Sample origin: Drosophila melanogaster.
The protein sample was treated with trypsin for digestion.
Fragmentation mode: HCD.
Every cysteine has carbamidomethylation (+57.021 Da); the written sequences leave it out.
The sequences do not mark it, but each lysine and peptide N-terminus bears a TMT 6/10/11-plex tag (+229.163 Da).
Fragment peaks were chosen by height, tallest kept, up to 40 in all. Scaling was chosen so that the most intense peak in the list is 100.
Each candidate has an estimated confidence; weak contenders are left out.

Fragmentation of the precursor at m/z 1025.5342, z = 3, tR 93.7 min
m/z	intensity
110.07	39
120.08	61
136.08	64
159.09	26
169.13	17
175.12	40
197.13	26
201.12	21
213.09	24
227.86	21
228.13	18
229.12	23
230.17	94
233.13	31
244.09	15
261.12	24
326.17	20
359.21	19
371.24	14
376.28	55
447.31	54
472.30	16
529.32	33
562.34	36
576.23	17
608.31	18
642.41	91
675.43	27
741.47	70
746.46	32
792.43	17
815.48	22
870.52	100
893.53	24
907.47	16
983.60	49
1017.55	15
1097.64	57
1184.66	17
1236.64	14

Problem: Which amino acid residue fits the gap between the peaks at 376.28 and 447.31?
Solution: The spacing comes out at 71.03. That corresponds to alanine (A), residue mass 71.04.

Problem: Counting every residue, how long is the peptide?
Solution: 24 amino acid residues.

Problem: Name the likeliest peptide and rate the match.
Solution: DALLVEINPYAEDAM[Oxidation]SGFFALDAK, 98%

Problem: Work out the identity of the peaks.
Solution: 376.28 y1 | 447.31 y2 | 562.34 y3 | 675.43 y4 | 746.46 y5 | 893.53 y6 | 1184.66 y9 | 529.32 b3 | 642.41 b4 | 741.47 b5 | 870.52 b6 | 983.60 b7 | 1097.64 b8 | 201.12 VE-CO internal | 228.13 IN internal | 229.12 VE internal | 233.13 PY-CO internal | 261.12 PY internal | 576.23 PYAED internal | 120.08 imm(F) | 136.08 imm(Y) | 230.17 whole tag

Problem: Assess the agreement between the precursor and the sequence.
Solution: Referenced to the computed m/z of 1025.5314, the error is +2.7 ppm.